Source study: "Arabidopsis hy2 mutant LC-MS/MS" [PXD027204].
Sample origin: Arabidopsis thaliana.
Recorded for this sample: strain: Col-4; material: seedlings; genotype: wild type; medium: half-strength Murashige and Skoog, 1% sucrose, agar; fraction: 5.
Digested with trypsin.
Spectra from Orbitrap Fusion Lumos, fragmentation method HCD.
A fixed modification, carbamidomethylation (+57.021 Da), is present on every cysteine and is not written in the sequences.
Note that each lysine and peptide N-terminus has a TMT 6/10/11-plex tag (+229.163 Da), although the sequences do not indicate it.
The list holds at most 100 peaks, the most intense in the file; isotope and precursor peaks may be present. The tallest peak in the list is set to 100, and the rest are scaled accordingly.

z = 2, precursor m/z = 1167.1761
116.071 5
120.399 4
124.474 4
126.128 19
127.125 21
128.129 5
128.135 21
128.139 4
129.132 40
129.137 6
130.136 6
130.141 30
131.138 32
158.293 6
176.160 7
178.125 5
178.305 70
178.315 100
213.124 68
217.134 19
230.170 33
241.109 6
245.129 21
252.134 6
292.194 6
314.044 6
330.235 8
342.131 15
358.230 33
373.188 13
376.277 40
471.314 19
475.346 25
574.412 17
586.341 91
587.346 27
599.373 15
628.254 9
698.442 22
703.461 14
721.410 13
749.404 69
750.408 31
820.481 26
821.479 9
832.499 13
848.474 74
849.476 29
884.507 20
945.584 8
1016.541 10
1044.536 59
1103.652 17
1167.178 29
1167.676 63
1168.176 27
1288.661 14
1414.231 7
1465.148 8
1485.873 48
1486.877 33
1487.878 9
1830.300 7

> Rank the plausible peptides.
QLDYVPATISALEEVVK
Confidence: high, 99%

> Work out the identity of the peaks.
586.341 (b3), 848.474 (b5), 749.404 (b4), 1167.676 (prec(2+)+i), 1485.873 (y12), 376.277 (y1), 129.132 (reporter), 358.230 (b1), 1486.877 (y12+i), 230.170 (cleaved tag), 131.138 (reporter), 750.408 (b4+i), 130.141 (reporter), 849.476 (b5+i), 1167.178 (prec(2+)), 587.346 (b3+i), 1168.176 (prec(2+)+2i), 820.481 (a5), 475.346 (y2), 127.125 (reporter), 128.135 (reporter), 126.128 (reporter), 471.314 (b2), 574.412 (y3), 1103.652 (y8), 703.461 (y4), 832.499 (y5), 721.410 (a4), 1487.878 (y12+2i), 821.479 (a5+i), 330.235 (a1), 945.584 (y6), 129.137 (reporter), 130.136 (reporter), 128.129 (reporter), 128.139 (reporter)